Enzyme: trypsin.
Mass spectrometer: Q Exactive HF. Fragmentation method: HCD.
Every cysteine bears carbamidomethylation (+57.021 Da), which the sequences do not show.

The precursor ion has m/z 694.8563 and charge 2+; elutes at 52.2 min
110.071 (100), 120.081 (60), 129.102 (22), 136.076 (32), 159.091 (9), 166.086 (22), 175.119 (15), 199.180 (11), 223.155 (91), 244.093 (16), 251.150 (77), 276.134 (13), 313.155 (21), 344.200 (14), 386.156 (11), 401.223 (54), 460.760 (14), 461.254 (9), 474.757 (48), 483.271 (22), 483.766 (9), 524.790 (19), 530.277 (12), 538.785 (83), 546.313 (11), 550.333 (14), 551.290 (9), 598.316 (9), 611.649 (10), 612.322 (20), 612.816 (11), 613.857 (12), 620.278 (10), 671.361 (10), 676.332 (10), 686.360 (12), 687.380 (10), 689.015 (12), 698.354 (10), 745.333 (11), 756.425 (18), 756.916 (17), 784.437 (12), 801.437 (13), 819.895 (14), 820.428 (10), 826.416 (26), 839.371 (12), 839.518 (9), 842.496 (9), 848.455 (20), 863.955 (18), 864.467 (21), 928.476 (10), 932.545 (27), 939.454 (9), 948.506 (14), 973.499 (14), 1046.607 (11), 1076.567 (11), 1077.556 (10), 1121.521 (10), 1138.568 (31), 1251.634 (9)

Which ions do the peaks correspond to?
166.09 [y1 +F]; 313.16 [y2 +F]; 1138.57 [y9]; 251.15 [b2 +HI]; 550.33 [b5 +TVV]; 344.20 [b6^2+ +H]; 801.44 [b7 +N]; 401.22 [b7^2+]; 948.51 [b8 +F]; 474.76 [b8^2+]; 1076.57 [b9 +Q]; 538.79 [b9^2+]; 612.32 [b10^2+ +F]; 530.28 [b9-NH3^2+]; 223.16 [a2]; 276.13 [int(FQ)]; 110.07 [imm(H)]; 120.08 [imm(F)]

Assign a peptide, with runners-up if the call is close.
{"HITVVHNFQFF": "very strong"}

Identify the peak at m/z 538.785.
The signal at m/z 538.785 corresponds to b9^2+, namely the first 9 residues (HITVVHNFQ), charge 2+.

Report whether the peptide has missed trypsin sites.
None were missed.

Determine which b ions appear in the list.
b2, b5, b6, b7, b8, b9 and b10.

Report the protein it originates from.
Carnitine O-acetyltransferase (F2P81_013587, A0A6A4SR80), residues 767 to 777 (shared; other genes: 5).